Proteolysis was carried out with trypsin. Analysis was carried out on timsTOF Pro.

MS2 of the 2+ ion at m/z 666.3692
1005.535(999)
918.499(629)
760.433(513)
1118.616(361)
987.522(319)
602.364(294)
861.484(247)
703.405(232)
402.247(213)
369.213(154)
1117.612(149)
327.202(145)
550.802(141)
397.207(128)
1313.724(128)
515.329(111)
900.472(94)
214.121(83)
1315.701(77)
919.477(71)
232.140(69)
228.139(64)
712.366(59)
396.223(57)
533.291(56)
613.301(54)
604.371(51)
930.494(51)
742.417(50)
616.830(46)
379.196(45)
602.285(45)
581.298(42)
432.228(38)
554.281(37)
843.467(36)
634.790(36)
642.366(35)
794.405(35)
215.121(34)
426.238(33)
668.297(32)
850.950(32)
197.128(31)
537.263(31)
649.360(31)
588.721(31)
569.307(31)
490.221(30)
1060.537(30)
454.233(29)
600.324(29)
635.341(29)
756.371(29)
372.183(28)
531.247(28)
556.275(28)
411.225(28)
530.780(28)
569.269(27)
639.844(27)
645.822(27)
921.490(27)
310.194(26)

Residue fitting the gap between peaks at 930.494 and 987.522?
The spacing comes out at 57.028. That corresponds to glycine (G), residue mass 57.021.

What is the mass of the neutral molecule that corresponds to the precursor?
Subtract 1.00728 from the m/z and multiply the result by 2: 1330.724 Da.

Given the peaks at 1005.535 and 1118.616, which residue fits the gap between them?
The gap amounts to 113.081; the matching residue is leucine or isoleucine (L/I) at residue mass 113.084.

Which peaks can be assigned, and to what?
232.140 is y2+ +GR, 402.247 is y4+ +GI, 515.329 is y5+ +L, 602.364 is y6+ +S, 703.405 is y7+ +T, 760.433 is y8+ +G, 861.484 is y9+ +T, 918.499 is y10+ +G, 1005.535 is y11+ +S, 1118.616 is y12+ +L, 616.830 is y13++ +N, 214.121 is b2+ +VN, 327.202 is b3+ +L, 930.494 is b10+, 987.522 is b11+ +G, 742.417 is y8-H2O+, 843.467 is y9-H2O+, 900.472 is y10-H2O+, 550.802 is y12-H2O++, 396.223 is b4-H2O+, 397.207 is b4-NH3+, 454.233 is b5-NH3+, 712.366 is b8-H2O+

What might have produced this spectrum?
VNLSGTGTSLGIGR
ID confidence: very high, 99%

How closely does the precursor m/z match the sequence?
Error in ppm: +2.5 (calculated m/z 666.3675).

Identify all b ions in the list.
b2, b3, b10 and b11.